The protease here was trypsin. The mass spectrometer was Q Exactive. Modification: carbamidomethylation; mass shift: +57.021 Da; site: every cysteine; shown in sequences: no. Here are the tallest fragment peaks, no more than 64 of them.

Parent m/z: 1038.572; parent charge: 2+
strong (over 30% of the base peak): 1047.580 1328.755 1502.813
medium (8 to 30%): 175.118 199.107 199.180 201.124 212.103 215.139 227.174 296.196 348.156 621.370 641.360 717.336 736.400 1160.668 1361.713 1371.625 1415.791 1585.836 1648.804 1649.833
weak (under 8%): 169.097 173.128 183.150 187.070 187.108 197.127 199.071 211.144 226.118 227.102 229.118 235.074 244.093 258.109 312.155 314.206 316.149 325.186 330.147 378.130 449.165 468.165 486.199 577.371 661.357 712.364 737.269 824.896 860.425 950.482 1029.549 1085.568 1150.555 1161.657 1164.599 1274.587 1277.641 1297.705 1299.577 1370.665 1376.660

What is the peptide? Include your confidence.
1. LLSLM(+15.99)SSPALPTIDLSVFR, very strong, 99%

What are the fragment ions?
ion	m/z
internal PA	169.10
internal LS-CO	173.13
y1	175.12
internal LP-CO	183.15
internal SV	187.11
internal TI-H2O	197.13
internal PT	199.11
a2	199.18
internal LS	201.12
internal LP	211.14
internal TI	215.14
b2	227.17
internal ID	229.12
internal M(+15.99)S	235.07
b3-H2O	296.20
b3	314.21
internal DLS	316.15
internal SLM(+15.99)-H2O	330.15
internal SLM(+15.99)	348.16
y5	621.37
b6	661.36
y6	736.40
b10	1029.55
y9	1047.58
y10	1160.67
y12	1328.76
y13	1415.79
y14	1502.81
y15	1649.83

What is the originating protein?
Leucine-rich PPR motif-containing protein, mitochondrial (lrpprc, A0A8N1TT16), residues 546 to 564.

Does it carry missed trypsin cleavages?
Zero missed sites.

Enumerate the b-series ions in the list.
b2, b3, b6 and b10.